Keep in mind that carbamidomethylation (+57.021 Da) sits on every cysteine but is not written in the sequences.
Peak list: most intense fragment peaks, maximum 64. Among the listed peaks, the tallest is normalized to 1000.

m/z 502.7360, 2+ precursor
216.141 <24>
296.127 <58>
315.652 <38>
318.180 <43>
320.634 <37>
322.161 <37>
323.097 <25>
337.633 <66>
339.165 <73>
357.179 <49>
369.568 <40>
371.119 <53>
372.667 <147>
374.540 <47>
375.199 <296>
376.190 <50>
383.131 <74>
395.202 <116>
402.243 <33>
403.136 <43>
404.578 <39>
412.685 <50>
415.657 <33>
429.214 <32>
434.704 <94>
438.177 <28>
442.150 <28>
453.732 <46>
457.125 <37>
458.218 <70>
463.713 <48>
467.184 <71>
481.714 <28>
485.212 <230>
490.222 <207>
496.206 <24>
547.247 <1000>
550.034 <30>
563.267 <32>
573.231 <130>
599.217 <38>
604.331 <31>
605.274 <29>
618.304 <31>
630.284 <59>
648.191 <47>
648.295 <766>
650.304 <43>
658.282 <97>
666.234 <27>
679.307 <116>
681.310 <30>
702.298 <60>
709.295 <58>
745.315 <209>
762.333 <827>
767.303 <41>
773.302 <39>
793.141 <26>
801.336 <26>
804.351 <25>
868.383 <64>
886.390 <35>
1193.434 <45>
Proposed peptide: ELNTGDGGGGK [0.99]
Chemical formula: C39H65N13O18
Theoretical neutral mass: 1003.4571 Da
Matched intensity: 60%
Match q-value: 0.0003
Stretches of unproven order: E1-L2, G10-K11
Peak labels: 315.652 = y8-H2O²⁺ | 318.180 = y4 | 339.165 = b3-H2O | 357.179 = b3 | 372.667 = y9-H2O²⁺ | 375.199 = y5 | 429.214 = y10-H2O²⁺ | 458.218 = b4 | 490.222 = y6 | 547.247 = y7 | 630.284 = b6 | 648.295 = y8 | 745.315 = y9-NH3 | 762.333 = y9 | 801.336 = b9

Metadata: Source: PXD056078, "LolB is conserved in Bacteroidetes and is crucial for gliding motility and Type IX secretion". Taxonomy: Flavobacterium johnsoniae. Outer membrane fractions of Flavobacterium johnsoniae wild type and lolA1 or lolB1 deletion strains grown in rich CYE medium were compared by label-free proteomics. The aim was to see which outer membrane proteins and lipoproteins, especially gliding and Type IX secretion components, depend on LolA1 and LolB1. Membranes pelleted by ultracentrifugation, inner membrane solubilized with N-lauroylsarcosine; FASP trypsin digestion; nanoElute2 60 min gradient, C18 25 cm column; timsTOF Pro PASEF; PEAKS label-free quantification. Protein cleavage by trypsin. Instrument used: timsTOF Pro.